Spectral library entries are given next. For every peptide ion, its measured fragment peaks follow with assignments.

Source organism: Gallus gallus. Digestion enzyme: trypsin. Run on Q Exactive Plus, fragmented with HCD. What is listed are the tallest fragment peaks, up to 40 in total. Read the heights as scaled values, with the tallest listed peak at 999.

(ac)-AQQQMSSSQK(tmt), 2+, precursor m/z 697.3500
{101.071, 559} Imm-Q
{104.053, 49} Imm-M
{114.055, 478} b1
{146.092, 172}
{212.102, 51}
{214.118, 85} a2
{223.070, 51}
{230.170, 367} intact tag
{239.114, 340}
{240.097, 665}
{242.113, 750} b2
{257.124, 689} internal QQ
{259.140, 181}
{351.129, 230}
{367.173, 115}
{368.156, 289}
{370.172, 325} b3
{376.275, 598} y1
{385.183, 127} internal QQQ
{387.198, 119}
{481.204, 87} b4-NH3
{487.308, 92} y2-NH3
{498.230, 277} b4
{504.334, 294} y2
{567.792, 75} y8-H2O++
{591.365, 522} y3
{629.271, 82} b5
{631.819, 55} y9-H2O++
{678.397, 561} y4
{729.404, 47}
{747.419, 74} y5-H2O
{748.406, 56} y5-NH3
{765.429, 999} y5
{879.444, 49} y6-NH3
{896.469, 670} y6
{1006.515, 47} y7-H2O
{1007.508, 126} y7-NH3
{1024.527, 241} y7
{1135.568, 63} y8-NH3
{1152.595, 64} y8
Estimated probability: 0.99